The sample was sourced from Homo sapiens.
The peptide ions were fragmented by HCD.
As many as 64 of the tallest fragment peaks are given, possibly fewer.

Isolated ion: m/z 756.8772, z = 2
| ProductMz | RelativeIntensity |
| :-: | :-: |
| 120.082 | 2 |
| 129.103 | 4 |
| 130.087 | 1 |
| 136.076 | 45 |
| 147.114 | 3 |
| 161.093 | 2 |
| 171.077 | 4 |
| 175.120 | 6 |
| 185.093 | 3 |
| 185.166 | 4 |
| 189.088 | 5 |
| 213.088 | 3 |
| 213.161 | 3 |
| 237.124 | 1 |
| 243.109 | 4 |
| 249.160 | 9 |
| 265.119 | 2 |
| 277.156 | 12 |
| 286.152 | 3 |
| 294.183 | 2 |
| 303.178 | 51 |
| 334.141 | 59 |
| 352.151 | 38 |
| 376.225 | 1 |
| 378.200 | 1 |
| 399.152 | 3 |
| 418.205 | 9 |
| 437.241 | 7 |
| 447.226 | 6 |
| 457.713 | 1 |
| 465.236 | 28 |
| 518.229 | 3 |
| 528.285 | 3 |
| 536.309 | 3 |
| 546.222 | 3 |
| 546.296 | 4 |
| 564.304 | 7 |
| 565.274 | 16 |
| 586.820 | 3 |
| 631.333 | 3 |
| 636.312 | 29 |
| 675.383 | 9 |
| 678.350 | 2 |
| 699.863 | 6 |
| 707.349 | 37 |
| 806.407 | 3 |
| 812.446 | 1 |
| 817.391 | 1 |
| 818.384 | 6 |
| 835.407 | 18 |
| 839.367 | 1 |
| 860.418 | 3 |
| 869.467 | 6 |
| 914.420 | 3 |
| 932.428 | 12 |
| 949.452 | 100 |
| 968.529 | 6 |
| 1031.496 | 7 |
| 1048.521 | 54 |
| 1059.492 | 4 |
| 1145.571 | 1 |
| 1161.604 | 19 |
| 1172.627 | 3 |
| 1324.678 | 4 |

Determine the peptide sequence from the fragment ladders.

The precursor's neutral mass is 1511.740 Da, given m/z 756.8772 and charge 2+.

y series read C-terminus first; origin at water plus a proton (19.018):
y1 175.120: +156.102 = R
y2 303.178: +128.058 = Q
y3 418.205: +115.027 = D
y4 565.274: +147.069 = F
y5 636.312: +71.038 = A
y6 707.349: +71.037 = A
y7 835.407: +128.058 = Q
y8 949.452: +114.045 = N
y9 1048.521: +99.069 = V
y10 1161.604: +113.083 = L/I
y11 1324.678: +163.074 = Y
Step from the final y ion to the whole peptide (MH+): 188.07 = a mass that would fit G + M, or S + T

The b ions, taken from the N-terminus, build up from a proton (1.007):
b2 189.088: +188.081 = a mass that would fit G + M, or S + T
b3 352.151: +163.063 = Y
b4 465.236: +113.085 = L/I
b5 564.304: +99.068 = V
b6 678.350: +114.046 = N
b7 806.407: +128.057 = Q

What the steps support is [188.081 Da]YLVNQAAFDQR; they leave the rest open. Mass does not tell L from I, so L stands for either.

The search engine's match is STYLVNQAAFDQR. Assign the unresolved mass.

The gap of 188.081 is ST, calculated 188.080.
Total: 1511.737 Da calculated, 1511.740 Da from the precursor.

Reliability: 99%
Labelled peaks:
y1 +R 175.120
y2 +Q 303.178
y3 +D 418.205
y4 +F 565.274
y5 +A 636.312
y6 +A 707.349
y7 +Q 835.407
y8 +N 949.452
y9 +V 1048.521
y10 +L 1161.604
y11 +Y 1324.678
b2 +ST 189.088
b3 +Y 352.151
b4 +L 465.236
b5 +V 564.304
b6 +N 678.350
b7 +Q 806.407
y2-NH3 286.152
y7-H2O 817.391
y7-NH3 818.384
y8-NH3 932.428
y9-NH3 1031.496
b2-H2O 171.077
b3-H2O 334.141
b4-H2O 447.226
b5-H2O 546.296
b8-NH3 860.418
a2 161.093
a4 437.241
a5 536.309
int LV-CO 185.166
int LV 213.161
int TY-CO 237.124
int NQ 243.109
int YL-CO 249.160
int TY 265.119
int YL 277.156
int YLV 376.225
imm F 120.082
imm Y 136.076